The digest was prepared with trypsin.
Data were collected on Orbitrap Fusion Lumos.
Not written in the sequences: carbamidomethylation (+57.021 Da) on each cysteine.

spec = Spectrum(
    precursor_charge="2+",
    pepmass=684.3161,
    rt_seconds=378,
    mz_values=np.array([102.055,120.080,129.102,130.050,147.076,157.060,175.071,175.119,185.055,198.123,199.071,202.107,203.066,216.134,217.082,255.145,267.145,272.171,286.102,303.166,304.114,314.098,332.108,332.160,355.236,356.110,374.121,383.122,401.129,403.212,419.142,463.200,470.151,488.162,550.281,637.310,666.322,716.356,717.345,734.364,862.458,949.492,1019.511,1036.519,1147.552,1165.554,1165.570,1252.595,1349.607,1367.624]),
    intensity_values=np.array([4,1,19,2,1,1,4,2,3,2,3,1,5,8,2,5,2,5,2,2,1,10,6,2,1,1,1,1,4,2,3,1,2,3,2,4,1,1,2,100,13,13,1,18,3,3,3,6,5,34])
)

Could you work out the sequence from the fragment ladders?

Precursor: m/z 684.3161; charge: 2+; neutral mass: 1366.618 Da.

From the C-terminus, the y series, with water plus one proton (19.018) as its origin:
y1 175.119: +156.101 = R
y2 272.171: +97.052 = P
y3 403.212: +131.041 = M
y4 550.281: +147.069 = F
y5 637.310: +87.029 = S
y6 734.364: +97.054 = P
y7 862.458: +128.094 = K
y8 949.492: +87.034 = S
y9 1036.519: +87.027 = S
y10 1165.570: +129.051 = E
y11 1252.595: +87.025 = S
Step from the last y ion to MH+: 115.03 = D

b series, reading in from the N-terminus, initial value a proton (1.007):
b2 203.066: +202.059 = a gap that fits A + M, or D + S (order open)
b3 332.108: +129.042 = E
b4 419.142: +87.034 = S

For the matched peptide, DSESSKPSFMPR, the calculated mass is 1366.619 Da.

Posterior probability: 0.99
Identified fragments:
- Imm-E, 102.055
- Imm-F, 120.080
- a2, 175.071
- y1, 175.119
- b2-H2O, 185.055
- int. SK-H2O, 198.123
- int. SE-H2O, 199.071
- b2, 203.066
- int. SK, 216.134
- int. SE, 217.082
- y2-NH3, 255.145
- y2, 272.171
- int. SSK, 303.166
- a3, 304.114
- b3-H2O, 314.098
- b3, 332.108
- int. PSF, 332.160
- b4-H2O, 401.129
- y3, 403.212
- b4, 419.142
- int. PSFM, 463.200
- b5-H2O, 488.162
- y4, 550.281
- y5, 637.310
- y6-H2O, 716.356
- y6-NH3, 717.345
- y6, 734.364
- y7, 862.458
- y8, 949.492
- y9, 1036.519
- y10-H2O, 1147.552
- y10, 1165.570
- y11, 1252.595
- p, 1367.624